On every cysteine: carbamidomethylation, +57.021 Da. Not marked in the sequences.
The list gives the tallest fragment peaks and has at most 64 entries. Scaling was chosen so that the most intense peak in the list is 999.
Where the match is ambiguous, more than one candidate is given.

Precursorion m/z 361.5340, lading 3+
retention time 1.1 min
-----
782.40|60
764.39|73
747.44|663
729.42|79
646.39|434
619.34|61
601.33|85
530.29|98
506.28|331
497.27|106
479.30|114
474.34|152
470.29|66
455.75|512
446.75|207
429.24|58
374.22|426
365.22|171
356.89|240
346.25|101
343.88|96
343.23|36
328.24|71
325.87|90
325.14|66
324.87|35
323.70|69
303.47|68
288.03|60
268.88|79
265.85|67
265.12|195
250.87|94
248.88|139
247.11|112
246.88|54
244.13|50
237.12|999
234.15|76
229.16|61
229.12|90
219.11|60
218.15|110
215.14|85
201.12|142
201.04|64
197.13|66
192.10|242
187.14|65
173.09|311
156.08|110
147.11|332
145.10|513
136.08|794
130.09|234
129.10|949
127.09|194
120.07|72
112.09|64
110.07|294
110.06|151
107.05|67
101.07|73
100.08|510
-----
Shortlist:
- ATYTGDKKAK - almost certain
Mods: none
Calculated monoisotopic mass: 1081.5768 Da
Precursor mass error: +3.1 ppm
Share of listed intensity explained: 67%
Backbone bonds with an ion: 8 of 9
Organism: Homo sapiens
Precursor neutral mass: 1081.580 Da
Order not fixed by the main ion series: G5-D6
Identified fragments:
237.12  internal-TY-CO
129.10  y1-H2O
136.08  immonium Y
747.44  y7
145.10  a2
455.75  y8^2+
646.39  y6
374.22  y7^2+
147.11  y1
506.28  y9^2+
173.09  b2
130.09  y1-NH3
446.75  y8-H2O^2+
265.12  internal-TY
365.22  y7-H2O^2+
474.34  y4
201.12  y2-NH3
247.11  internal-TY-H2O
218.15  y2
497.27  y9-H2O^2+
346.25  y3
729.42  y7-H2O
328.24  y3-H2O
323.70  y6^2+
229.16  y4-NH3^2+
429.24  internal-GDKK
244.13  internal-DK

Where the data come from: Source species: Homo sapiens. Sample conditions: strain: SUP-B15; material: cells; extract: HLA class I bound peptides (immunoprecipitation); method: Q Exactive. Spectra were acquired by HCD fragmentation.